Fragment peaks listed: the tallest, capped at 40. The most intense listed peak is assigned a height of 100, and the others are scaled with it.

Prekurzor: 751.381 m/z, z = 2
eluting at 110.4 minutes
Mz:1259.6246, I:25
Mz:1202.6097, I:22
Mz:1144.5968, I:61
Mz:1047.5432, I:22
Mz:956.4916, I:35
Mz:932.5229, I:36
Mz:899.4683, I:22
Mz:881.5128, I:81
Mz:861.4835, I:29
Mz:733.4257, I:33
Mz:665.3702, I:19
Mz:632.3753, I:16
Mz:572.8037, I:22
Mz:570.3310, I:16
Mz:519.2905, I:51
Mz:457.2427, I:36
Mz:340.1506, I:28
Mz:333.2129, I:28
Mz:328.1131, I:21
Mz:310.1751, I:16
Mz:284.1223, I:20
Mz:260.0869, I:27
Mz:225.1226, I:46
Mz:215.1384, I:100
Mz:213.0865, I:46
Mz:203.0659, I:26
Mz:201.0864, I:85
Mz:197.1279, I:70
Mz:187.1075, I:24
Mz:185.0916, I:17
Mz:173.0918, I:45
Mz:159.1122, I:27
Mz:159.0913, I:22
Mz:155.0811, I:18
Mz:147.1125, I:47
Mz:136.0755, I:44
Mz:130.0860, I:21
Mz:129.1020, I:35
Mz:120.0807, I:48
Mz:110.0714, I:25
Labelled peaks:
* 147.11 = y1 +K
* 333.21 = y3 +SV
* 519.29 = y4 +W
* 632.38 = y5 +I
* 733.43 = y6 +T
* 861.48 = y7 +Q
* 932.52 = y8 +A
* 1047.54 = y9 +D
* 1144.60 = y10 +P
* 572.80 = y10^2
* 1259.62 = y11 +D
* 129.10 = y1-H2O
* 130.09 = y1-NH3
* 225.12 = b2-H2O
* 340.15 = b3-H2O
* 215.14 = a2
* 159.11 = int SV-CO
* 185.09 = int DP-CO
* 187.11 = int SV
* 213.09 = int DP
* 284.12 = int PDA
* 328.11 = int DPD
* 159.09 = W immonium
Suggested sequence: EIDPDAQTIWSVK
Assignment confidence: 99%
Modifications: none | Calculated monoisotopic mass: 1500.7460 Da | Intensity explained: 55% | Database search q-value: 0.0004 | From protein: tRNA-dihydrouridine(47) synthase [NAD(P)(+)] (DUS3, Q06053) | Residues: 174-186 | Precursor neutral mass: 1500.747 Da

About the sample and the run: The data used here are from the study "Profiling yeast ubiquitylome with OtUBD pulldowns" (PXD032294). Origin (species): Saccharomyces cerevisiae. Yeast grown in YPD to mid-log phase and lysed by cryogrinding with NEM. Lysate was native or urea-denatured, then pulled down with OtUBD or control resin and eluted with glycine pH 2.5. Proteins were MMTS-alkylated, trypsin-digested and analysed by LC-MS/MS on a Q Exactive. Experimental condition: material: whole cell lysate, affinity pulldown eluate; medium: YPD; time: mid-exponential phase. Cleaved with trypsin. MS instrument: Q Exactive.